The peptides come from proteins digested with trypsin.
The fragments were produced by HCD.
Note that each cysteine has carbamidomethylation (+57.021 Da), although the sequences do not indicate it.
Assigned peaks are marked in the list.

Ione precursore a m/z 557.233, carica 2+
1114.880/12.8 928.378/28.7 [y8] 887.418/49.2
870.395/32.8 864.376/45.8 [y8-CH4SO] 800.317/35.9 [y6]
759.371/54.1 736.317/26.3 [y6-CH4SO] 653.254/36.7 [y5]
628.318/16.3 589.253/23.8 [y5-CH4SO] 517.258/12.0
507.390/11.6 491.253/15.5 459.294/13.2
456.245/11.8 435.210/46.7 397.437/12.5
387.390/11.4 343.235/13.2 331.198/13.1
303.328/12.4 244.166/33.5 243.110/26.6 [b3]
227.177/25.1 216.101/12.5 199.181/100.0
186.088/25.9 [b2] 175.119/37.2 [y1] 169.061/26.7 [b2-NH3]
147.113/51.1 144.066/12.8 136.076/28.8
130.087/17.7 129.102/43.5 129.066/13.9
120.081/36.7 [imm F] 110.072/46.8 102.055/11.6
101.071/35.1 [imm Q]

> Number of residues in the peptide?
It has 10 residues.

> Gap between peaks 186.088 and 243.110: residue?
The step is 57.022; glycine (G) has residue mass 57.021 and matches it.

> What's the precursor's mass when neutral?
1112.451 Da, i.e. (m/z − 1.00728) × 2.

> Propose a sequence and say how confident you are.
GQGAFGNM[Oxidation]CR
Probability: 99%
Runners-up: nothing close

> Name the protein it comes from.
Large ribosomal subunit protein uL4 (RPL4, P36578, Homo sapiens), residues 88 to 97.

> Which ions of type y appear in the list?
y1, y5, y6 and y8.

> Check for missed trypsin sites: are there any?
There are none.

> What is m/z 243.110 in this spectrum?
It is b3 at m/z 243.110: the first 3 residues (GQG), charge 1+.